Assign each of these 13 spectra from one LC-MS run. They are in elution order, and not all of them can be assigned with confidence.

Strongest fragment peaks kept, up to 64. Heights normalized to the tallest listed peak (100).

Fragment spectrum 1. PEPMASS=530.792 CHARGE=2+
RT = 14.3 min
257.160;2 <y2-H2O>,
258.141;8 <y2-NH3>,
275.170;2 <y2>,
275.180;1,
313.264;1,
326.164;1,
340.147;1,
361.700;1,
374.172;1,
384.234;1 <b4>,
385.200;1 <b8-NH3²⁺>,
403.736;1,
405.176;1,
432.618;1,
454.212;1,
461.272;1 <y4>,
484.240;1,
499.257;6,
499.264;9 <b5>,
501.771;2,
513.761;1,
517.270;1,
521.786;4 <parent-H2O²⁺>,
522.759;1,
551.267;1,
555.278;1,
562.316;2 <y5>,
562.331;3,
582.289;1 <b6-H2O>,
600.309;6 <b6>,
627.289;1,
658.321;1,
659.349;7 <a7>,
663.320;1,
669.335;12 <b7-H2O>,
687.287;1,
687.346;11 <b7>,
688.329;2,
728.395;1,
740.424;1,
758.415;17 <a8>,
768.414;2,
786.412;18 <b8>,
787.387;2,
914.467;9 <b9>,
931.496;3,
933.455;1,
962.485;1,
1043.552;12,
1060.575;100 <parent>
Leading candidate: RGIGDTSVQK [0.99]
Modifications: none
Observed mass: 1059.569 Da

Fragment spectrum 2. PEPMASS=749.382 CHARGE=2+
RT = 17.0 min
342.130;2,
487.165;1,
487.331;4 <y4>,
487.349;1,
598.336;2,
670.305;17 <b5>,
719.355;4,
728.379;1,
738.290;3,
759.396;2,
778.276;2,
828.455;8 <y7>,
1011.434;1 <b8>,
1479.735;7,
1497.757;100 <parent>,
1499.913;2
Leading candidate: FRHNDPEDLAKR [0.60] or other [0.40]
Observed mass: 1496.749 Da

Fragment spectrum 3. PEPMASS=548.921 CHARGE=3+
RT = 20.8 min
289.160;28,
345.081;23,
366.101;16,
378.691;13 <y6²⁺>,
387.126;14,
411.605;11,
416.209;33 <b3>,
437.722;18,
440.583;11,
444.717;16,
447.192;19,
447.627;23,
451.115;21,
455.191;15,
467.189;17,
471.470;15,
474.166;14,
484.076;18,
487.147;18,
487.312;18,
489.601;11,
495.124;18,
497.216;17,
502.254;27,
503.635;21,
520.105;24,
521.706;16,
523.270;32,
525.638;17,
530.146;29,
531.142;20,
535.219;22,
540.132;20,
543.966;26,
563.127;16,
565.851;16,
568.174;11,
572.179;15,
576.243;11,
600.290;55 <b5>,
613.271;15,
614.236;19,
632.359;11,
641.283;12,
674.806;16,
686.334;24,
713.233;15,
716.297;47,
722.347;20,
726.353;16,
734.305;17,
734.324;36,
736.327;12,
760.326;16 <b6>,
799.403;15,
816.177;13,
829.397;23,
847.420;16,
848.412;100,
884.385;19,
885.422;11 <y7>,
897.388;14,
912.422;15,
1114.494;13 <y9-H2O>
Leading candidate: RVC(cam)PSC(cam)EAEHFPR [0.90]
Modifications: carbamidomethylation on C3 and carbamidomethylation on C6
Observed mass: 1643.741 Da

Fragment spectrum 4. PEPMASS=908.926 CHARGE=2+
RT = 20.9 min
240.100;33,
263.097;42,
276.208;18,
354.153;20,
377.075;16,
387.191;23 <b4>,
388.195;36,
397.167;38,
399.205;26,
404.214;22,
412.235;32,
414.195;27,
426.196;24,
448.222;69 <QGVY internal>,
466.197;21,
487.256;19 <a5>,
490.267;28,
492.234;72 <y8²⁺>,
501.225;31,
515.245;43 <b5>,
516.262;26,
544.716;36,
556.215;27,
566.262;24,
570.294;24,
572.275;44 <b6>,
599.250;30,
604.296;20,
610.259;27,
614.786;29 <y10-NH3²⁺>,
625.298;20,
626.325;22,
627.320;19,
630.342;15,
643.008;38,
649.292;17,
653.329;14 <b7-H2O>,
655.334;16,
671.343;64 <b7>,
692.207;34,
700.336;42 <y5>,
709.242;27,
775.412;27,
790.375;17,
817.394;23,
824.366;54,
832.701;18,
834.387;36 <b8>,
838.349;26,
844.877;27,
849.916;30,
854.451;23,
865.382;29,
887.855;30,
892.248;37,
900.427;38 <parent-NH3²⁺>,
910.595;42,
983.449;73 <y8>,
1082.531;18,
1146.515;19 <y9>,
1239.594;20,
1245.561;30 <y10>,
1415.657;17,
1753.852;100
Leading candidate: VASEQGVYPADM(ox)DYKK [0.90]
Modifications: oxidation on M12
Observed mass: 1815.837 Da

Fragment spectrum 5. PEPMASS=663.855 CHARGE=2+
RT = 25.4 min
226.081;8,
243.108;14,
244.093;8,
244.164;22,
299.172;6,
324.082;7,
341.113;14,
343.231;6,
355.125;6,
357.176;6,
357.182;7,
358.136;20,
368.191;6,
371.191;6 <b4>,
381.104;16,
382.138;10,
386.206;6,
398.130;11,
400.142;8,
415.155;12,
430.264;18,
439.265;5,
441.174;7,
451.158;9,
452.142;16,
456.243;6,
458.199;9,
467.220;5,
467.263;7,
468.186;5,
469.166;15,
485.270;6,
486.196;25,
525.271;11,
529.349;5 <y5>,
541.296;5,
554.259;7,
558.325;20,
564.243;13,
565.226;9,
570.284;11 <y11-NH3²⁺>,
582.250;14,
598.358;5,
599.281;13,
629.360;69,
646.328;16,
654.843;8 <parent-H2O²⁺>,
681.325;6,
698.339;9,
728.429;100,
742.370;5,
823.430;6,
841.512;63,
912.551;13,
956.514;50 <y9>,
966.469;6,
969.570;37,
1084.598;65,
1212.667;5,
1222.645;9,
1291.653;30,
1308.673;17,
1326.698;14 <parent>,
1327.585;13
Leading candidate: VAAEPSQDAALVR [0.60] or other [0.40]
Observed mass: 1325.695 Da

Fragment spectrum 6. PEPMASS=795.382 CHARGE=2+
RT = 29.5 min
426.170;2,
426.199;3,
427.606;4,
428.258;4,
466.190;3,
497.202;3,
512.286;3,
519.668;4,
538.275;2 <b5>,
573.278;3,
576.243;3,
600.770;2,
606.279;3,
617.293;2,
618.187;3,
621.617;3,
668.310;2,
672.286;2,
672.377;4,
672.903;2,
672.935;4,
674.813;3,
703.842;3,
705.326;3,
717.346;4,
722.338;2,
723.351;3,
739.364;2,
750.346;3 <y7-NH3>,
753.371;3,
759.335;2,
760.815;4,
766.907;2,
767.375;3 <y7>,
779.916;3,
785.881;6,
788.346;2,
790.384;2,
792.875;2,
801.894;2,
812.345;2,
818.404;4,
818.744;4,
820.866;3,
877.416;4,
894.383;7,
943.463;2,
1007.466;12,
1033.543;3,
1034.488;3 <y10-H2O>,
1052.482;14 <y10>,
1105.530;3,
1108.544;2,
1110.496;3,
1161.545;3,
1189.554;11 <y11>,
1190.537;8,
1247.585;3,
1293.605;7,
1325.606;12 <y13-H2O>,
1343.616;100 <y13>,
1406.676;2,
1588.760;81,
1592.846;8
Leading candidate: FVPGHGPMSTFGAER [0.90]
Modifications: none
Observed mass: 1588.749 Da

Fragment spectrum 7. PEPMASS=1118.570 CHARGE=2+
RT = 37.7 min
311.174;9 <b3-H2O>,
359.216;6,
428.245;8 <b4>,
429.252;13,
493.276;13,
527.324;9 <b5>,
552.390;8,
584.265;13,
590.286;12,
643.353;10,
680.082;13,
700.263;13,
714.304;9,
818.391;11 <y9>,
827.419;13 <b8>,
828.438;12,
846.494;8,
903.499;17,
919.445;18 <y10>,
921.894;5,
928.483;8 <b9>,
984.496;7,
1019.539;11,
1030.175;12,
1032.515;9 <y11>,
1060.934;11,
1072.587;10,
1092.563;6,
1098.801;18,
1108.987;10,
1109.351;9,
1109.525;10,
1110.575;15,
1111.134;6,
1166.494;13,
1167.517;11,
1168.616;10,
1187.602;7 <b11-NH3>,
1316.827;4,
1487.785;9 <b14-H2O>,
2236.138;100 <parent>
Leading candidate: TNIVVDGQTYLLTSPTNGGSAK [0.90]
Modifications: none
Observed mass: 2235.125 Da

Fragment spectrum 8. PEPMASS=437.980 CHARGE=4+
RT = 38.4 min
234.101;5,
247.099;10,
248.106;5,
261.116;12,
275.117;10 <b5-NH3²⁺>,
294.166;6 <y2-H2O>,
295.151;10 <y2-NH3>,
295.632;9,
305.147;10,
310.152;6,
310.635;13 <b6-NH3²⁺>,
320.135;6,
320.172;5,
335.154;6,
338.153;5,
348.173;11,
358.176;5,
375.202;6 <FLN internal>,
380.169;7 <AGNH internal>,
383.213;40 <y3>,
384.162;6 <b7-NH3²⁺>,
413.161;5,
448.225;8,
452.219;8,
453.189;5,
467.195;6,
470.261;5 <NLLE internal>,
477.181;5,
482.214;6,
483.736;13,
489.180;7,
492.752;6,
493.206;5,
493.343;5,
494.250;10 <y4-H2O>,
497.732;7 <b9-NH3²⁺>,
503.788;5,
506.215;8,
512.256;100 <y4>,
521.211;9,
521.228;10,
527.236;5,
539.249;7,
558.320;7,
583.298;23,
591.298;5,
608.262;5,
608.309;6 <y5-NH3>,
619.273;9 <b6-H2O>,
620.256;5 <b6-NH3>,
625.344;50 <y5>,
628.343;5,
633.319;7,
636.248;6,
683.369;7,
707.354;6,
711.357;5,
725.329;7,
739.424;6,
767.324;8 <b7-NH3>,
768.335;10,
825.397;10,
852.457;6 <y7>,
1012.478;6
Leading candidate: WAGNHAFLNLLEAHR [0.90]
Modifications: none
Observed mass: 1747.891 Da

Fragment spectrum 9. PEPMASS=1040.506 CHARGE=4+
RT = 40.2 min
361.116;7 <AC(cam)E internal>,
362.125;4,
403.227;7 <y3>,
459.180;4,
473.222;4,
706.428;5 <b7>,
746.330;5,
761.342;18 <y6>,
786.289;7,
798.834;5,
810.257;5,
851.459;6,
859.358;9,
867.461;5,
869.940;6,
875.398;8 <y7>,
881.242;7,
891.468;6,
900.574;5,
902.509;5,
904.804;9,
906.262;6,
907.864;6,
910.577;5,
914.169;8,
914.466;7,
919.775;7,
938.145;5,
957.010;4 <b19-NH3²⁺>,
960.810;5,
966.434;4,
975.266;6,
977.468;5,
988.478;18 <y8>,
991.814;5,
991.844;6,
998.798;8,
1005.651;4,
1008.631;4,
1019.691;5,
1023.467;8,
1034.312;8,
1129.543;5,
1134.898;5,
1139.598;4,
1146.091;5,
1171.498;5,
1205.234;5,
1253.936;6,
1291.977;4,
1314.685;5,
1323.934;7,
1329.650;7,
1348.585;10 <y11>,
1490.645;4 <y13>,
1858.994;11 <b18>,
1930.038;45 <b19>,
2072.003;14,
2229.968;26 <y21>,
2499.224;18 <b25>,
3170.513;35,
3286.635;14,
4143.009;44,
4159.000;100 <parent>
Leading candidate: GHIAILTLNRPDAMNALGAPGDGDQVAAAC(cam)EAINDDQDIR [0.90]
Modifications: carbamidomethylation on C30
Observed mass: 4157.995 Da

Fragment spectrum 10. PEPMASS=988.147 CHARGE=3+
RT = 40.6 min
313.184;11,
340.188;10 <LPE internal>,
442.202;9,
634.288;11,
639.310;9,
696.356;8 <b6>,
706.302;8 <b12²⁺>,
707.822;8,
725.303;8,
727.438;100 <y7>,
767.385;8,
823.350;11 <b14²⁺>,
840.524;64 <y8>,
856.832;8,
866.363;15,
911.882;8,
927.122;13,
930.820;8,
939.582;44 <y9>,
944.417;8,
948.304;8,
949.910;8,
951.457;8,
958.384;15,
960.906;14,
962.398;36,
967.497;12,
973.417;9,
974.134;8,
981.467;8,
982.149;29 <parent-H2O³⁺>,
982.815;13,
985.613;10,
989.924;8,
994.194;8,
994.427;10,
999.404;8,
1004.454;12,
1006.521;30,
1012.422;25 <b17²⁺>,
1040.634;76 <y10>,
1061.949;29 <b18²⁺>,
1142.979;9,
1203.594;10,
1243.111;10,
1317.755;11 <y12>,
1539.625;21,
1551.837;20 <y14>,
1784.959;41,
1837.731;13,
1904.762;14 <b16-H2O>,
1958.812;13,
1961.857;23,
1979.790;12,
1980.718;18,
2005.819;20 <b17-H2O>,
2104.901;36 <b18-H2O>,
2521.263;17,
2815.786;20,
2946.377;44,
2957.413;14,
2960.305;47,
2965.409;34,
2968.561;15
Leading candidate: GQPIYHYM(ox)GC(cam)STFSNYTVLPEIAVAK [0.90]
Modifications: oxidation on M8 and carbamidomethylation on C10
Observed mass: 2961.419 Da

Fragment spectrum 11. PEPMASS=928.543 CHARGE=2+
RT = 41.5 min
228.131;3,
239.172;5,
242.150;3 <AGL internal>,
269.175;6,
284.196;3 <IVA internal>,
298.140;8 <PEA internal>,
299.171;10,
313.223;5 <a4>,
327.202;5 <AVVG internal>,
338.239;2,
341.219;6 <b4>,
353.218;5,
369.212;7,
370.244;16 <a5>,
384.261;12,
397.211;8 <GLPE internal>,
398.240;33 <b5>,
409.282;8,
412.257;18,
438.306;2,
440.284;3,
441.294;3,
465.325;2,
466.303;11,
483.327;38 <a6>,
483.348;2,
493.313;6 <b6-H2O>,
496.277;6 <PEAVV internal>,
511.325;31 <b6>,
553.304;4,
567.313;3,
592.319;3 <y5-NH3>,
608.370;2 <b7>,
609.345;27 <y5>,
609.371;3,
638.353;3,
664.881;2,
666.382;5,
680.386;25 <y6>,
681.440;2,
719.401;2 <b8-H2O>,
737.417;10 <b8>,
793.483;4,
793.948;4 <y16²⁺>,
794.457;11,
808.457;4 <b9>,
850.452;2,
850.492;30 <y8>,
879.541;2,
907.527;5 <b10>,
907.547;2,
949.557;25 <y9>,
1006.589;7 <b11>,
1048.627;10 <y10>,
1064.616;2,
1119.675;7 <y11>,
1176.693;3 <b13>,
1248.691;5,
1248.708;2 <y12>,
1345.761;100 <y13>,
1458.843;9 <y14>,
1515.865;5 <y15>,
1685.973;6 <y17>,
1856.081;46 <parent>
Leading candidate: GIVAGLPEAVVGIAPHSLR [0.99]
Modifications: none
Observed mass: 1855.071 Da

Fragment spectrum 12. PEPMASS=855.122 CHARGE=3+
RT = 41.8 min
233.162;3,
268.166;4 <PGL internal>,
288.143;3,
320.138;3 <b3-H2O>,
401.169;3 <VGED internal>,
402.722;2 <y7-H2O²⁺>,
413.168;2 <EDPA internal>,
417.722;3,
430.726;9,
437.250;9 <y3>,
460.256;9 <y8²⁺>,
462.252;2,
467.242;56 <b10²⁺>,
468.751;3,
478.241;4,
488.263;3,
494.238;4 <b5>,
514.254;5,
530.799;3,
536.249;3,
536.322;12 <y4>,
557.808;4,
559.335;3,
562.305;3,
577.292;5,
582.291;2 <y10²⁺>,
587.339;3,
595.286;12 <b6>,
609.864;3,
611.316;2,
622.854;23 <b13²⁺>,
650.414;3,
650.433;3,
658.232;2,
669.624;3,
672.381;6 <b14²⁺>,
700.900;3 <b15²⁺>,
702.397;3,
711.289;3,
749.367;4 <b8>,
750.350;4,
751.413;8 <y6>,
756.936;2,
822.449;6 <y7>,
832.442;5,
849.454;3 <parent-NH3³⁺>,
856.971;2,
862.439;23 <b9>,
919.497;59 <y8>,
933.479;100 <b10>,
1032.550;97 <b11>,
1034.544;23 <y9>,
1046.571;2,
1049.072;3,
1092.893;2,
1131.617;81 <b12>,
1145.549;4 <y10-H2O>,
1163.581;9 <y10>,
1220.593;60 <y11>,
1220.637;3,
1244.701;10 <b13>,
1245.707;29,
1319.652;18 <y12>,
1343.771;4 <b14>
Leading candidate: AEHGVTPGLAVVLVGEDPASQVYVR [0.99]
Modifications: none
Observed mass: 2562.344 Da

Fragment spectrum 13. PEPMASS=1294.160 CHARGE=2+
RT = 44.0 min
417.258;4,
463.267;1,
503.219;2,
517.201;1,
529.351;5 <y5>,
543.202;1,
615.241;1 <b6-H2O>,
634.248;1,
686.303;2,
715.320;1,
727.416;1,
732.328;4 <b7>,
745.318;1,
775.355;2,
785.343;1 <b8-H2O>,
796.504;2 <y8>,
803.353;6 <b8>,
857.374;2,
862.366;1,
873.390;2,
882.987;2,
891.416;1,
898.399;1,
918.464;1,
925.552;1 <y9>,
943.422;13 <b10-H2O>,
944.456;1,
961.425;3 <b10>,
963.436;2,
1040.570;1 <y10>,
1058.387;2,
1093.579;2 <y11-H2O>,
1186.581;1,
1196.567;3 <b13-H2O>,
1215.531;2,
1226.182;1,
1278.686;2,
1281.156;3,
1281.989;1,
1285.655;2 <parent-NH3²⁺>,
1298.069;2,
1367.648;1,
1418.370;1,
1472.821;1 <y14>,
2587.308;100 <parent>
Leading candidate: ASEDMVVASAPGVVYADEPAVLAAVR [0.90]
Modifications: none
Observed mass: 2586.305 Da

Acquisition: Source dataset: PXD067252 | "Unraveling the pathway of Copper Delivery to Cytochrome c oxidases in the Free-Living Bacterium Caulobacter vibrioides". This one is from Caulobacter vibrioides NA1000. Sample conditions: strain: NA1000; material: whole cells. The proteins underwent trypsin digestion. Tandem mass spectra were obtained on timsTOF Pro.